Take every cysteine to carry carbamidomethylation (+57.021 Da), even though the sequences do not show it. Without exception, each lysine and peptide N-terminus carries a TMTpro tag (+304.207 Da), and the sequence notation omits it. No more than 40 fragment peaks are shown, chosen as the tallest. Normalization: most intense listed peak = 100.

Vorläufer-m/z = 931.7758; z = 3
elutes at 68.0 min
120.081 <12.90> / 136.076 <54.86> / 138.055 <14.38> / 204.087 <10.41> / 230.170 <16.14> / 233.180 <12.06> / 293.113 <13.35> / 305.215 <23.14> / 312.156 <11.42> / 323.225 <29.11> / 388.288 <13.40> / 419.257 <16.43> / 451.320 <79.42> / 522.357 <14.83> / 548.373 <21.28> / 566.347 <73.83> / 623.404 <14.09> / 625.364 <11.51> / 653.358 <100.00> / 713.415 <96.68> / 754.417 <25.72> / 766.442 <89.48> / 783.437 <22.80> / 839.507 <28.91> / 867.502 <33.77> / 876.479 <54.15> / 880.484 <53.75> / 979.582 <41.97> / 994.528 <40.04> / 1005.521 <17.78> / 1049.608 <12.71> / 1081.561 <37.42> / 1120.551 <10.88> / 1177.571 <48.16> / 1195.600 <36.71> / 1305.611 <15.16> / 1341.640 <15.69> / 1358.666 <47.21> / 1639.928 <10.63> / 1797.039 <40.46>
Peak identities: {"653.358": "b3", "713.415": "y3", "766.442": "b4", "451.320": "y1", "566.347": "y2", "136.076": "Imm-Y", "876.479": "y4", "880.484": "b5", "1177.571": "y7", "1358.666": "b9", "994.528": "b6", "1081.561": "b7", "1195.600": "b8", "305.215": "tag ion", "1005.521": "y5", "419.257": "b1", "1341.640": "b9-NH3", "293.113": "internal YE", "120.081": "Imm-F", "625.364": "a3", "1120.551": "y6"}
Top hit: NAYLNNSNYEEGDEYFDK (0.99)
Mods: only the fixed ones; Formula: C111[13C]14H179N25[15N]4O43; Calculated monoisotopic mass: 2792.3063 Da; Precursor mass error: -0.2 ppm; Backbone bonds with an ion: 15 of 17; Order not shown by the fragments: A2-Y3

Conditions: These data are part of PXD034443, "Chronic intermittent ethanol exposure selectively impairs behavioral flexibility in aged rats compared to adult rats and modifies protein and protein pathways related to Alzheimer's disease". Sample: Rattus norvegicus. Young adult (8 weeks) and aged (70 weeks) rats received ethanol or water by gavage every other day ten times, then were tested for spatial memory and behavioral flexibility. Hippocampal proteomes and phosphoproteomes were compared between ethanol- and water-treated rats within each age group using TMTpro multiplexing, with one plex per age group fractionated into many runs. Sample conditions: material: hippocampus; time: aged (70 weeks old at start); tmt mix: ethanol gavage and water gavage rats; fraction: 15. The digestion used trypsin. Mass spectrometer: Q Exactive HF.